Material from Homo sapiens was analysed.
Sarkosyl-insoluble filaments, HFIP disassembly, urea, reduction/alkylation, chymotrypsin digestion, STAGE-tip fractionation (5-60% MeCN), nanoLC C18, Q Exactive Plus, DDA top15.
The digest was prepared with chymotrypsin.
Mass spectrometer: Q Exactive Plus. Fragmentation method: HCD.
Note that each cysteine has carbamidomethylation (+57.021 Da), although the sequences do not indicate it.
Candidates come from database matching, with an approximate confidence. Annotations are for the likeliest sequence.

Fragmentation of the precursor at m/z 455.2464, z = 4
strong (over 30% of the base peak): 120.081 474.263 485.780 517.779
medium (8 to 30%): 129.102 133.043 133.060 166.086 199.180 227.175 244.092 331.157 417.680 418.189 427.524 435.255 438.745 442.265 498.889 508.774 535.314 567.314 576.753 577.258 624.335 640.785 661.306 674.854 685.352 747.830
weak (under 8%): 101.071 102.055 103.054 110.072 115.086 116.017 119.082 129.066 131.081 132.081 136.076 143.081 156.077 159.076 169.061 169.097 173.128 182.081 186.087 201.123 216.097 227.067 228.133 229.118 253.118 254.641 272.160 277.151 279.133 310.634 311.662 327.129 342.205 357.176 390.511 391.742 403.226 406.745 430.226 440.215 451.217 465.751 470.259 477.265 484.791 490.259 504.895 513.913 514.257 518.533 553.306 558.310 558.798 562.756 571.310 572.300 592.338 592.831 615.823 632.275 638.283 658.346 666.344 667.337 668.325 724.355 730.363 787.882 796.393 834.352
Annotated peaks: 403.226 -> y6^2; 438.745 -> y7^2 +A; 474.263 -> y8^2 +A; 517.779 -> y9^2 +S; 567.314 -> y10^2 +V; 624.335 -> y11^2 +N; 674.854 -> y12^2 +T; 227.175 -> b2 +IL; 342.205 -> b3 +D; 470.259 -> b4 +Q; 571.310 -> b5 +T; 685.352 -> b6 +N; 102.055 -> y1-CH4SO; 406.745 -> y7-CH4SO^2; 465.751 -> y8-NH3^2; 485.780 -> y9-CH4SO^2; 508.774 -> y9-H2O^2; 535.314 -> y10-CH4SO^2; 558.310 -> y10-H2O^2; 558.798 -> y10-NH3^2; 592.338 -> y11-CH4SO^2; 615.823 -> y11-NH3^2; 666.344 -> y12-NH3^2; 787.882 -> y14-NH3^2; 667.337 -> b6-H2O; 668.325 -> b6-NH3; 199.180 -> a2; 442.265 -> a4; 357.176 -> LDQ internal; 101.071 -> imm(Q)
Interpretation: ILDQTNVSAAAQRRKM(ox) (0.99)
Modified residues: oxidation on M16 | Precursor mass error: -0.7 ppm | Organism: Homo sapiens | Precursor neutral mass: 1816.956 Da | Order taken from the database: A11-M16